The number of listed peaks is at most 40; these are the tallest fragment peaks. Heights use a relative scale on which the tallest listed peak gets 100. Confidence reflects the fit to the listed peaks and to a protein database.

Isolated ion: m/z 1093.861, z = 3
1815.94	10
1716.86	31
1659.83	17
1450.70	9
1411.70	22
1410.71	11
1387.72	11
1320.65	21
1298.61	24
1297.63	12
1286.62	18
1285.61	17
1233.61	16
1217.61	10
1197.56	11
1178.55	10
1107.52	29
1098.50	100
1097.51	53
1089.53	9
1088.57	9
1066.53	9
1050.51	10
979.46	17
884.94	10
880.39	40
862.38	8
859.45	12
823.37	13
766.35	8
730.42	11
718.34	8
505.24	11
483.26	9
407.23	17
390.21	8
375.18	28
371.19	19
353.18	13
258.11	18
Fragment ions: 766.35 y7, 823.37 y8, 880.39 y9, 979.46 y10, 1050.51 y11, 1107.52 y12, 1178.55 y13, 1320.65 y15, 730.42 b6, 859.45 b7, 1088.57 b9, 1217.61 b10, 1387.72 b12, 375.18 y2-H2O, 862.38 y9-H2O, 353.18 internal LQE-H2O, 371.19 internal LQE
Hits: {"FLLQEVETQEGLGDAEAEAAAGAVGGGGTSAW[+31.9898]R": 0.35, "anything else": 0.65}
Precursor neutral mass: 3278.561 Da

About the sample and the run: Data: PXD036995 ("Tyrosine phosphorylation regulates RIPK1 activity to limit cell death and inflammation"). Organism(s): Homo sapiens. The sample: strain: HEK293T; material: cells; genotype: overexpression of Flag-tagged human RIPK1; treatment: anti-Flag pull-down of Flag-RIPK1; extract: anti-Flag immunoprecipitate, in-gel tryptic digest. Proteolysis was carried out with trypsin. Peptides were fragmented with HCD and the spectra were recorded on Orbitrap Fusion.